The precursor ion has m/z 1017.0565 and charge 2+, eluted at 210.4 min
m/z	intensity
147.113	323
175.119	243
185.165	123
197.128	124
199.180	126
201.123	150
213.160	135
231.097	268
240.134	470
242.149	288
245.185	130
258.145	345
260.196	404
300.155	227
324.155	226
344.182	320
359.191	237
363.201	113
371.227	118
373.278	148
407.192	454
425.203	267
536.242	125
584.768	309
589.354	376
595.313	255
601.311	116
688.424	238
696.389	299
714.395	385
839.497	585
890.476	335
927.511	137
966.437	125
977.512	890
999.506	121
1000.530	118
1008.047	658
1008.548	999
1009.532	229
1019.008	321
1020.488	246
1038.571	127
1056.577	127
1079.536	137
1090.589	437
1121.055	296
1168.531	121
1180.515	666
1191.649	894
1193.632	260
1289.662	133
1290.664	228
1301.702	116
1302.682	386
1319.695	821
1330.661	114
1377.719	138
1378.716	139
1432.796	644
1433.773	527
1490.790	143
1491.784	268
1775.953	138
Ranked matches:
- EKTELLQTLSSDVSELLK, 0.99
PTMs: none
Protein: Centromere protein F (CENPF, P49454)
Protein positions: 2011-2028
Stretches of unproven order: E1-K2, E4-L5, S11-D12, S14-E15
Assigned peaks:
- 147.11: y1
- 201.12: int LS
- 231.10: int TE
- 240.13: b2-H2O
- 242.15: int LQ
- 258.15: b2
- 260.20: y2
- 344.18: int TEL
- 359.19: b3
- 373.28: y3
- 589.35: y5
- 601.31: b5
- 688.42: y6
- 696.39: b6-H2O
- 714.40: b6
- 890.48: y8
- 977.51: y9
- 1008.05: p-H2O²⁺
- 1008.55: p-NH3²⁺
- 1038.57: b9-H2O
- 1056.58: b9
- 1090.59: y10
- 1191.65: y11
- 1301.70: y12-H2O
- 1302.68: y12-NH3
- 1319.70: y12
- 1432.80: y13
- 1775.95: y16

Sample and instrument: Derived from Homo sapiens. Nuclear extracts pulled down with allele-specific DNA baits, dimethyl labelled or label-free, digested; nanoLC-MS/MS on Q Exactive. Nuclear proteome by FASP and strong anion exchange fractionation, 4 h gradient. Sample details: strain: LoVo. Peptides were produced with trypsin as the protease. Fragmentation method: HCD.